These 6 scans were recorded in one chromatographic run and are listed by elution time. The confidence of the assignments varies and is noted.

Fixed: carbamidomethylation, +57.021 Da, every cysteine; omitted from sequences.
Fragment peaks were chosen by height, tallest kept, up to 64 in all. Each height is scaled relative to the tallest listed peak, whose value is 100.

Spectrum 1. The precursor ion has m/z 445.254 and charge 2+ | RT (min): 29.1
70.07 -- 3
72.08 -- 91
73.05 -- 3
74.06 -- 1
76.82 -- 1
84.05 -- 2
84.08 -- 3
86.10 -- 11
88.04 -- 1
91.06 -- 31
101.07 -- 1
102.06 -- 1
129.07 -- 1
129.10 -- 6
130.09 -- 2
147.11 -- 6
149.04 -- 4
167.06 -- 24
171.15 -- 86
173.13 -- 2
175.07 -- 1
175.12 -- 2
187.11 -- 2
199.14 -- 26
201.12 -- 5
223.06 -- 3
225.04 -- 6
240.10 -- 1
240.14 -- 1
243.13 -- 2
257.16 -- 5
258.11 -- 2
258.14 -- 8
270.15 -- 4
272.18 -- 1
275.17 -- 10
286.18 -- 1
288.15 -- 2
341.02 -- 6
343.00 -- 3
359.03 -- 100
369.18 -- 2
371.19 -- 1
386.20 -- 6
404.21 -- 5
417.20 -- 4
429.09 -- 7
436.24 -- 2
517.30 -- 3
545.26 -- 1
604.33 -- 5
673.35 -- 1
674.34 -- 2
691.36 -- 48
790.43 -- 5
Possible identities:
  VVSSIEQK [very high]
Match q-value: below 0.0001
Assigned peaks: 72.08 (Imm-V) | 84.05 (Imm-E-H2O) | 84.08 (Imm-K-NH3) | 86.10 (Imm-L/I) | 101.07 (Imm-Q) | 102.06 (Imm-E) | 129.10 (y1-H2O) | 130.09 (y1-NH3) | 147.11 (y1) | 171.15 (a2) | 173.13 (internal SI-CO) | 175.07 (internal SS) | 187.11 (internal VS) | 199.14 (b2) | 201.12 (internal SI) | 240.10 (internal EQ-H2O) | 243.13 (internal IE) | 257.16 (y2-H2O) | 258.11 (internal EQ) | 258.14 (y2-NH3) | 270.15 (internal SSI-H2O) | 275.17 (y2) | 286.18 (b3) | 288.15 (internal SSI) | 371.19 (internal IEQ) | 386.20 (y3-H2O) | 404.21 (y3) | 417.20 (internal SSIE) | 436.24 (parent-H2O²⁺) | 517.30 (y4) | 604.33 (y5) | 673.35 (y6-H2O) | 674.34 (y6-NH3) | 691.36 (y6) | 790.43 (y7)

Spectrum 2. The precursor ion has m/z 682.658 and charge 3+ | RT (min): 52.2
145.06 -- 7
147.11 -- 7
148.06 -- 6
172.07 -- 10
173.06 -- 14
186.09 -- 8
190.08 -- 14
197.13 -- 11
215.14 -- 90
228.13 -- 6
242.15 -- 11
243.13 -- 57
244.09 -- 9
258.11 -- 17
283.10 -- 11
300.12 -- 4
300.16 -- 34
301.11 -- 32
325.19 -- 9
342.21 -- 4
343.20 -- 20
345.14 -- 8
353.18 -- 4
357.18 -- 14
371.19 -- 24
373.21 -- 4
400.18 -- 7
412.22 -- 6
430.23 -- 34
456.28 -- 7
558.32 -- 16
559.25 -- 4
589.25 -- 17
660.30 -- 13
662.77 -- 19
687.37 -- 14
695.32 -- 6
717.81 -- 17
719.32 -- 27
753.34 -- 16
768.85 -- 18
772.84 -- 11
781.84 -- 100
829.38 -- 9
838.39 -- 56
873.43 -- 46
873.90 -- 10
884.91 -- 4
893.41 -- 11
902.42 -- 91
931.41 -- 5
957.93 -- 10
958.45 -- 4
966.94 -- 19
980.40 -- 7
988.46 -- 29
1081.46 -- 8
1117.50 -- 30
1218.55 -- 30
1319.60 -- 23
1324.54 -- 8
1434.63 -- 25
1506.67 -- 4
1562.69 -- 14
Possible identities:
  LEGALGADTTEDGEEKGPEK [very high]
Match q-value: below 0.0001
Assigned peaks: 145.06 (internal DG-CO) | 147.11 (y1) | 173.06 (internal DG) | 215.14 (a2) | 242.15 (internal GAL) | 243.13 (b2) | 244.09 (internal GAD) | 258.11 (internal EGA) | 300.16 (b3) | 343.20 (a4) | 345.14 (internal GADT) | 353.18 (b4-H2O) | 357.18 (internal LGAD) | 371.19 (b4) | 373.21 (y3) | 412.22 (y4-H2O) | 430.23 (y4) | 558.32 (y5) | 559.25 (y10²⁺) | 660.30 (y12²⁺) | 687.37 (y6) | 717.81 (y13²⁺) | 753.34 (y14²⁺) | 772.84 (y15-H2O²⁺) | 781.84 (y15²⁺) | 829.38 (y16-H2O²⁺) | 838.39 (y16²⁺) | 873.43 (y8) | 873.90 (y17²⁺) | 893.41 (y18-H2O²⁺) | 902.42 (y18²⁺) | 957.93 (y19-H2O²⁺) | 966.94 (y19²⁺) | 988.46 (y9) | 1117.50 (y10) | 1218.55 (y11) | 1319.60 (y12) | 1434.63 (y13) | 1562.69 (y15)

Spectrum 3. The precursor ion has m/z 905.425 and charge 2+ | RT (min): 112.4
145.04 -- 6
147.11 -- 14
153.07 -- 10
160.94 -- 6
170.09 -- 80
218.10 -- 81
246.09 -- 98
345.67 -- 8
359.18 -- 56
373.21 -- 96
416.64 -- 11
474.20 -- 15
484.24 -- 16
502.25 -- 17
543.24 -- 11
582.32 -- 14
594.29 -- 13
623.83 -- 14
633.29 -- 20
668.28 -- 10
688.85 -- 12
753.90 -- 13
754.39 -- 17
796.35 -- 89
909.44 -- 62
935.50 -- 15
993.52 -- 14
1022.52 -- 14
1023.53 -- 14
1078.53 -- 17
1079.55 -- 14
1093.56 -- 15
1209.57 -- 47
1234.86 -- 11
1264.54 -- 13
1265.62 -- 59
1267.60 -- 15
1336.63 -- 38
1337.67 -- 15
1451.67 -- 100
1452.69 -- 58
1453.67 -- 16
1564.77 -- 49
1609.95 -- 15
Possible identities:
  NMIDAGDALIYMEPEK [very high]
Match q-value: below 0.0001
Assigned peaks: 147.11 (y1) | 218.10 (a2) | 246.09 (b2) | 359.18 (b3) | 373.21 (y3) | 474.20 (b4) | 484.24 (y4-H2O) | 502.25 (y4) | 633.29 (y5) | 796.35 (y6) | 909.44 (y7) | 1022.52 (y8) | 1023.53 (y8+i) | 1093.56 (y9) | 1265.62 (y11) | 1336.63 (y12) | 1451.67 (y13) | 1564.77 (y14)

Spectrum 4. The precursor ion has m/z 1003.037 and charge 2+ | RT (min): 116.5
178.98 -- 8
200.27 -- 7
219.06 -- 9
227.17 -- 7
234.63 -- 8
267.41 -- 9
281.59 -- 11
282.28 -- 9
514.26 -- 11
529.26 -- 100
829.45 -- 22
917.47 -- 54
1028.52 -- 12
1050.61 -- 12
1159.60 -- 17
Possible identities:
  VNTFSALLLEPYKPPSTQ [low]
Assigned peaks: 529.26 (y5) | 829.45 (b8-NH3) | 917.47 (y8) | 1028.52 (y9-H2O) | 1159.60 (y10)

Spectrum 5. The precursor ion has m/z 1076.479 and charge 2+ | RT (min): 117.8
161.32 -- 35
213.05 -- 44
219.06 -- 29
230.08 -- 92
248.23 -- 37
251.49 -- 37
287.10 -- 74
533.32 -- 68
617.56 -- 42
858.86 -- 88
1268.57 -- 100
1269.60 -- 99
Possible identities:
  NDGFSSYLDEDVNYCILK [low]
Assigned peaks: 213.05 (b2-NH3) | 230.08 (b2) | 287.10 (b3) | 533.32 (y4) | 1268.57 (y10)

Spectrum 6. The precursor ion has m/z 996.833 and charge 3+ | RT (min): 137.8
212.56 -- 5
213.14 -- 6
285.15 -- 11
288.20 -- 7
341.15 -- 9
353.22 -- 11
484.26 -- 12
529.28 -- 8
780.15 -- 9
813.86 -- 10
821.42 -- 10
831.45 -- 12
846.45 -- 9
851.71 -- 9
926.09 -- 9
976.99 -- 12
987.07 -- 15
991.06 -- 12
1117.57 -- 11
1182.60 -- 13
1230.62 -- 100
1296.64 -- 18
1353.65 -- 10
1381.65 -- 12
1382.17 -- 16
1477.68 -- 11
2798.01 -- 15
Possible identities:
  LLGNMPENAQIDDDLFDKINEAMLIR [low]
Assigned peaks: 285.15 (internal LGN) | 288.20 (y2) | 341.15 (internal PEN) | 529.28 (b5) | 846.45 (y7) | 1117.57 (y19²⁺) | 1230.62 (y21²⁺) | 1296.64 (b12) | 1381.65 (y24²⁺)

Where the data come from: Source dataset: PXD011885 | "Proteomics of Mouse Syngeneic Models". Species: Mus musculus. Recorded for this sample: strain: MC38; tumor type: colorectal cancer; extract: membrane-enriched fraction. Proteins were digested with trypsin. Fragment spectra were generated by HCD and measured on Q Exactive.